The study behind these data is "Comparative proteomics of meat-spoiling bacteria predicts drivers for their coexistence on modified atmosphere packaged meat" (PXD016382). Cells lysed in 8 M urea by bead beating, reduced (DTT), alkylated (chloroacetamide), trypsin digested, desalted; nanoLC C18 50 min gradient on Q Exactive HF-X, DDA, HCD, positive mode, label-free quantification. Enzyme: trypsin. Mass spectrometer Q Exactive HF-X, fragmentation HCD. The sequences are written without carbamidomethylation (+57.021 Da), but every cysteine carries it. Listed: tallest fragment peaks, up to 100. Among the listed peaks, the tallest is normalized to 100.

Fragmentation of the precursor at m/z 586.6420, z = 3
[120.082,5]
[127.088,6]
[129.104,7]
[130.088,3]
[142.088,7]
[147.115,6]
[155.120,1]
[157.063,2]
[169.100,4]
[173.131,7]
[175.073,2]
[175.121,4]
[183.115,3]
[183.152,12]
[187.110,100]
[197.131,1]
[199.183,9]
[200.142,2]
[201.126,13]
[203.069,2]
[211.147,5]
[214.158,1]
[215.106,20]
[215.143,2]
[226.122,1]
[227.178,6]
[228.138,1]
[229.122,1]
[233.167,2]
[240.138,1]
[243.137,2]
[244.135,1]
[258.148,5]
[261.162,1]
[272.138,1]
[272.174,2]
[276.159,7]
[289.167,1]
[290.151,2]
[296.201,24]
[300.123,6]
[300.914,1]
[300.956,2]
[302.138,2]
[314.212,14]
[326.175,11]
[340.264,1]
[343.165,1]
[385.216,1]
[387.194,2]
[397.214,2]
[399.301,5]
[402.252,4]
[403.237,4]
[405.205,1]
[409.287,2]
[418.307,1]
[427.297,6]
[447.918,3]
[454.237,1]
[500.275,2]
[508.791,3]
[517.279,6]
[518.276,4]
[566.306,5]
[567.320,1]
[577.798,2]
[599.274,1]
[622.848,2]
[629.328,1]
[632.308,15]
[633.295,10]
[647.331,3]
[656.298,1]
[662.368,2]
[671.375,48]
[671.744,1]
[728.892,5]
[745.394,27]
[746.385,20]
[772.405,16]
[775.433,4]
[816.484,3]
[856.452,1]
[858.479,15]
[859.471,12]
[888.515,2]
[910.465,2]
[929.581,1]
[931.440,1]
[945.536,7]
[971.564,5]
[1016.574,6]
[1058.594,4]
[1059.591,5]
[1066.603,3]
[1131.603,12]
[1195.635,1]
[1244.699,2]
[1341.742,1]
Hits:
  DVSDPIDAGIKELEEK (prob. 0.99)
Mods: none | Formula: C75H124N18O30 | Theoretical neutral mass: 1756.8731 Da | Precursor error: +17.7 ppm | Backbone bonds with an ion: 13 of 15 | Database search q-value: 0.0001 | Protein match: DUF1351 domain-containing protein (MX635_06125, A0AAW8RAS7) | Taxon: Carnobacterium divergens
Peak identities: y(1)-H2O = 129.104 | y(1)-NH3 = 130.088 | y(1) = 147.115 | int SD-CO = 175.073 | int PI-CO = 183.152 | a(2) = 187.110 | int SD = 203.069 | int PI = 211.147 | b(2) = 215.106 | int EL-CO = 215.143 | int ID = 229.122 | int EL = 243.137 | y(2)-H2O = 258.148 | y(2) = 276.159 | int SDP = 300.123 | b(3) = 302.138 | int DPI = 326.175 | y(3)-H2O = 387.194 | int PIDA = 397.214 | y(3) = 405.205 | int PIDAG = 454.237 | y(4)-H2O = 500.275 | y(9)²⁺ = 508.791 | y(10)²⁺ = 566.306 | int PIDAGI = 567.320 | y(11)²⁺ = 622.848 | y(5)-H2O = 629.328 | y(5) = 647.331 | y(12)-H2O²⁺ = 662.368 | y(12)²⁺ = 671.375 | y(13)²⁺ = 728.892 | y(14)²⁺ = 772.405 | y(6) = 775.433 | y(7) = 888.515 | y(8) = 945.536 | y(9) = 1016.574 | y(10) = 1131.603 | y(11) = 1244.699 | y(12) = 1341.742
Another precursor seems to contribute: LSLLIDDINR/2 at m/z 586.35, with y(1) = 175.121 | b(2) = 201.126 | y(2) = 289.167 | b(3) = 314.212 | y(3) = 402.252 | b(4) = 427.297 | y(4) = 517.279 | y(5) = 632.308 | y(6) = 745.394 | y(7) = 858.479 | y(8) = 971.564 | y(9) = 1058.594